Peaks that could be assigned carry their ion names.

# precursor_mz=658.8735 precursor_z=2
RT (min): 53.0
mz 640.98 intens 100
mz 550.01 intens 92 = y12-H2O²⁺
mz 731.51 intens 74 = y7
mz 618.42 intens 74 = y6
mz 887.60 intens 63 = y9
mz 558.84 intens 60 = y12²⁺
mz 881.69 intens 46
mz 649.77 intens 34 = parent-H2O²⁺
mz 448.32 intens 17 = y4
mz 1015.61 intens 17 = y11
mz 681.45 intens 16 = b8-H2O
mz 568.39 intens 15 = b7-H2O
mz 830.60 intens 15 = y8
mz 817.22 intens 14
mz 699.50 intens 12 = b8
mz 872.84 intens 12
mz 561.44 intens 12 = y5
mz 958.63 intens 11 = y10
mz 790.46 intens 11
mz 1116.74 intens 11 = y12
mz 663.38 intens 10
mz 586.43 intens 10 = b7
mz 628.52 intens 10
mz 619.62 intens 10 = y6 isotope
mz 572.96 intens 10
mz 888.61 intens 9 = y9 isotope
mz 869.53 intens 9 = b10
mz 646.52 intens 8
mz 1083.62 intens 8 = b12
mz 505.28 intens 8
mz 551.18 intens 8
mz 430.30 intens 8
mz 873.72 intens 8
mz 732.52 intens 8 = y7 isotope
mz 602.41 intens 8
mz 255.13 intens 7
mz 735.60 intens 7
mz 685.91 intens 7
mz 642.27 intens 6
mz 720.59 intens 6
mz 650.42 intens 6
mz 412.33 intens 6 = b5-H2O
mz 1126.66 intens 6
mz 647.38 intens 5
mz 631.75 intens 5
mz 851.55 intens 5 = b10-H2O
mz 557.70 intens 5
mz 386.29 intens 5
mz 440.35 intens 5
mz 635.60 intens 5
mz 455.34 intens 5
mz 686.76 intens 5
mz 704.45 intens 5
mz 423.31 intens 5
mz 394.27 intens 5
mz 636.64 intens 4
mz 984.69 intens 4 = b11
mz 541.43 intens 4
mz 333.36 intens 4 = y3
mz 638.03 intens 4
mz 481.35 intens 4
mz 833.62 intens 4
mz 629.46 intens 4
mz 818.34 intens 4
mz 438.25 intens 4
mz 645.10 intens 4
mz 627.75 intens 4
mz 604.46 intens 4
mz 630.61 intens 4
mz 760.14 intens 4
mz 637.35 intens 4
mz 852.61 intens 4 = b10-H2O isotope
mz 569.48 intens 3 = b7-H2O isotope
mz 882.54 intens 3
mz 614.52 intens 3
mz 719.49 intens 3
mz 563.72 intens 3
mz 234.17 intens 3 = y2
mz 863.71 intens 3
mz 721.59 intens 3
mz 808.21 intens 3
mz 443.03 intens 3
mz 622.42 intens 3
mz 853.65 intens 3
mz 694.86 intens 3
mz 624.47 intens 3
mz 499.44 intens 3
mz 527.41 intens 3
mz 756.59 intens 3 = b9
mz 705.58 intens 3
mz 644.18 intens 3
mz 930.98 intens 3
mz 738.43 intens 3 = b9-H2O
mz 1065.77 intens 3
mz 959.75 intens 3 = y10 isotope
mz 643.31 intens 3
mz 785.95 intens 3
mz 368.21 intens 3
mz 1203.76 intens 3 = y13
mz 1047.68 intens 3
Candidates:
#1 LSTGAGVLGIDVSK (99%)
Elemental formula: C57H101N15O20 | Calculated mass: 1315.7347 Da | Share of listed intensity explained: 56% | Organism: Butyrivibrio fibrisolvens | Measured neutral mass: 1315.732 Da

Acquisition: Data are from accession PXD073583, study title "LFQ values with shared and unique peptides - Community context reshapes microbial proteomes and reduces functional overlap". Synthetic consortia of gut-derived bacteria were grown as single cultures, pairwise cultures and four-member communities in YCFA medium with wheat straw fiber or fructose as the carbon source. Proteomes of cell pellets and supernatants were profiled to test how community partners, versus carbon source, shape each species' protein abundance and functional overlap. Sample details: medium: YCFA medium. Proteins were subjected to digestion with trypsin. Fragmentation method: CID. Low-resolution MS/MS; allow 0.5 m/z on fragment masses.